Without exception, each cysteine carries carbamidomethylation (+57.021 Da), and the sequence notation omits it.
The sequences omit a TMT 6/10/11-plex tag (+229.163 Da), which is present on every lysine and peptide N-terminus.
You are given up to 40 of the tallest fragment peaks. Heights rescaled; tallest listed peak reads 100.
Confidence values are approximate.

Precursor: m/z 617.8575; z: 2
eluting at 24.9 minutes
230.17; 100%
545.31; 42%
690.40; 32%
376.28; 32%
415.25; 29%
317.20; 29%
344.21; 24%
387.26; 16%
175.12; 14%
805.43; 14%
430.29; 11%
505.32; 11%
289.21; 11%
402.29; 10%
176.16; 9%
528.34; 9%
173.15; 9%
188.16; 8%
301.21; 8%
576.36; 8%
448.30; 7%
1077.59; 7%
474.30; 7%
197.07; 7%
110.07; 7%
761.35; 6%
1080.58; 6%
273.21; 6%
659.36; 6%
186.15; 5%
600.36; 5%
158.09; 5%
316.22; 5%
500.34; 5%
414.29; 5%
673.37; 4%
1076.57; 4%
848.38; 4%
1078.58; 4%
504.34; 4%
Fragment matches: 230.17 cleaved tag; 289.21 a_1; 317.20 b_1; 376.28 y_1; 402.29 a_2; 430.29 b_2; 505.32 y_2; 545.31 b_3; 576.36 y_3; 659.36 b_4; 673.37 y_4-NH3; 690.40 y_4; 805.43 y_5
Sequence: SIN(deam)NAEK
Conf.: 99%
Mods: deamidation on N3
Elemental formula: C47[13C]8H93N11[15N]2O18
Monoisotopic mass: 1233.6971 Da
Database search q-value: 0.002
Organism: Mus musculus
Measured neutral mass: 1233.700 Da

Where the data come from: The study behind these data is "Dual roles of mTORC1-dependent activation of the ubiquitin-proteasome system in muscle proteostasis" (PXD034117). Taxon: Mus musculus. The digestion used trypsin. The mass spectrometer was Q Exactive HF.